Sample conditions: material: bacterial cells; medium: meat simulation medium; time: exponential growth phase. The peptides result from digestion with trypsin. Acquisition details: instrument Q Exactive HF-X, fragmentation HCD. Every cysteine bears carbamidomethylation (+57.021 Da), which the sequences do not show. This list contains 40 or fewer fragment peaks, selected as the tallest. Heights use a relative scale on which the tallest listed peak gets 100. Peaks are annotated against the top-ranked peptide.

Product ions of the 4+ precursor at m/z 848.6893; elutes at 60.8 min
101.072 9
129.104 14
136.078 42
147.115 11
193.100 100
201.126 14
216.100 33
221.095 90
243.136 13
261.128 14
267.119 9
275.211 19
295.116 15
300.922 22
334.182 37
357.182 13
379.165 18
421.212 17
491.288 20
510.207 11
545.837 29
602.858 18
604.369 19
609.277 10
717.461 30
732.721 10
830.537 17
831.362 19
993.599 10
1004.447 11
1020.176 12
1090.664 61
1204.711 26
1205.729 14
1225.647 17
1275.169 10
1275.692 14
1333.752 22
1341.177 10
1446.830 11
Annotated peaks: 147.115 y1 +K; 275.211 y2 +K; 491.288 y4 +TD; 604.369 y5 +I; 717.461 y6 +L; 830.537 y7 +I; 993.599 y8 +Y; 1090.664 y9 +P; 545.837 y9++; 1204.711 y10 +N; 602.858 y10++; 1333.752 y11 +E; 1446.830 y12 +L; 1225.647 y21++; 1275.169 y22++ +V; 1020.176 y26+++; 221.095 b2 +GY; 334.182 b3 +L; 421.212 b4 +S; 129.104 y1-H2O; 193.100 a2; 201.126 LS internal; 216.100 SQ internal; 243.136 LE internal; 261.128 PY internal; 267.119 YM-CO internal; 295.116 YM internal; 357.182 LEN internal; 379.165 SQY internal; 510.207 SQYM internal; 101.072 immonium Q; 136.078 immonium Y
Interpretation: GYLSQYMVTDNDKMEAVLENPYILITDKK
Conf.: 99%
Other possibilities: none found
Modifications: none
Calculated monoisotopic mass: 3390.6727 Da
Intensity explained: 88%
Backbone bonds with an ion: 16 of 28
Residues whose order the peaks leave open: G1-Y2, Q5-M7, T9-V17, T26-D27